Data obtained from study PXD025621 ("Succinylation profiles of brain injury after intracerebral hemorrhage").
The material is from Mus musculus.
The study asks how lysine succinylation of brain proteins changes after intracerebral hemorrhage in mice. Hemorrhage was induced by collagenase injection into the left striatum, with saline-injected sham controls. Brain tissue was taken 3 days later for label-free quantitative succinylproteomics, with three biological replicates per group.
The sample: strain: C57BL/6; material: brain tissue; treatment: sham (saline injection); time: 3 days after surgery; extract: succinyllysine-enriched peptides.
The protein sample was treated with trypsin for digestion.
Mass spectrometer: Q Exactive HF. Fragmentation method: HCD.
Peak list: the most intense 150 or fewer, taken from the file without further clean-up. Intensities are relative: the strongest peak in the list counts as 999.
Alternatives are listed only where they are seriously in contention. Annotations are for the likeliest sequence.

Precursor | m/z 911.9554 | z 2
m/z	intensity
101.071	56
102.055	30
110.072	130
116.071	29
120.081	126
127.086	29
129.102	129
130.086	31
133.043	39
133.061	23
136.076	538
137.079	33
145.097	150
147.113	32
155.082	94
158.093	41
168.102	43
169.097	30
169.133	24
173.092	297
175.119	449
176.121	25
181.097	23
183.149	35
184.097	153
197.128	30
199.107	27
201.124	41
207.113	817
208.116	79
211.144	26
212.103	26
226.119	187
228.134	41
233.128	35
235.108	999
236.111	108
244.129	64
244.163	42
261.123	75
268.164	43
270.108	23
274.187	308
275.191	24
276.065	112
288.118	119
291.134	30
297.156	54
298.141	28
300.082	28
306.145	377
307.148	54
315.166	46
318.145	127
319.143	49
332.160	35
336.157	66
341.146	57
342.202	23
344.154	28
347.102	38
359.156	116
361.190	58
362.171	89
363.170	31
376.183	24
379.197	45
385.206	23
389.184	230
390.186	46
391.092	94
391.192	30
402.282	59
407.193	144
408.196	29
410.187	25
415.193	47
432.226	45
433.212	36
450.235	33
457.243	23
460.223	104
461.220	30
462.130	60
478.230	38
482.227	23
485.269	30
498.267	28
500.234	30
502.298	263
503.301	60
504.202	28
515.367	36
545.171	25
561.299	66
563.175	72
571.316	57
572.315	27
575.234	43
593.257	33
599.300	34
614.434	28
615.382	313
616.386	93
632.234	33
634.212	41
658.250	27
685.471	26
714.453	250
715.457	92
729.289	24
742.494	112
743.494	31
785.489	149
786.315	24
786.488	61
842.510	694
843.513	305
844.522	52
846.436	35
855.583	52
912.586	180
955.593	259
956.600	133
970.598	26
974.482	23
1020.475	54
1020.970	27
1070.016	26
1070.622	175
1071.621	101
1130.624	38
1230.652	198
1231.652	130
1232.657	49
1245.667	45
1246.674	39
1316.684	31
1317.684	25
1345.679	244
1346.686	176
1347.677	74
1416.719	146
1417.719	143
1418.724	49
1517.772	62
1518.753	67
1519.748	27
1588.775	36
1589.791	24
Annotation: y1 +R at 175.119; y2 +V at 274.187; y3 +K(+100.02) at 502.298; y4 +L at 615.382; y5 +V at 714.453; y6 +A at 785.489; y7 +G at 842.510; y8 +L at 955.593; y9 +D at 1070.622; y10 +C(+57.02) at 1230.652; y11 +D at 1345.679; y12 +A at 1416.719; y13 +T at 1517.772; b2 +AY at 235.108; b3 +A at 306.145; b4 +T at 407.193; b5 +A at 478.230; b6 +D at 593.257; y1-NH3 at 158.093; y3-NH3 at 485.269; b4-H2O at 389.184; b5-H2O at 460.223; a2 at 207.113; a4 at 379.197; a5 at 450.235; internal AT-CO at 145.097; internal AT-H2O at 155.082; internal AT at 173.092; internal ATA-H2O at 226.119; internal GAV at 228.134; internal ATA at 244.129; internal TAD-H2O at 270.108; internal DC(+57.02) at 276.065; internal TAD at 288.118; internal YAT-H2O at 318.145; internal YAT at 336.157; internal LK(+100.02) at 342.202; internal ADC(+57.02) at 347.102; internal ATAD at 359.156; internal DC(+57.02)D at 391.092; internal ADC(+57.02)D at 462.130; imm C(cam) at 133.043; imm Y at 136.076; imm Y isotope at 137.079; y1 isotope at 176.121; a2 isotope at 208.116; b2 isotope at 236.111; y2 isotope at 275.191; b3 isotope at 307.148; b4-H2O isotope at 390.186; b4 isotope at 408.196; y3 isotope at 503.301; y4 isotope at 616.386; y5 isotope at 715.457; y6 isotope at 786.488; y7 isotope at 843.513; y7 2nd isotope at 844.522; y8 isotope at 956.600; y9 isotope at 1071.621; y10 isotope at 1231.652; y10 2nd isotope at 1232.657; y11 isotope at 1346.686; y12 isotope at 1417.719; y12 2nd isotope at 1418.724
Proposed sequence: AYATADC(+57.02)DLGAVLK(+100.02)VR (90%)
Formula: C78H127N21O27S; Error: +1.7 ppm; Backbone bonds with an ion: 14 of 15; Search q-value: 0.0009; Neutral mass: 1821.896 Da; Peptide ends: one end was not made by the enzyme; Order not shown by the fragments: A1-Y2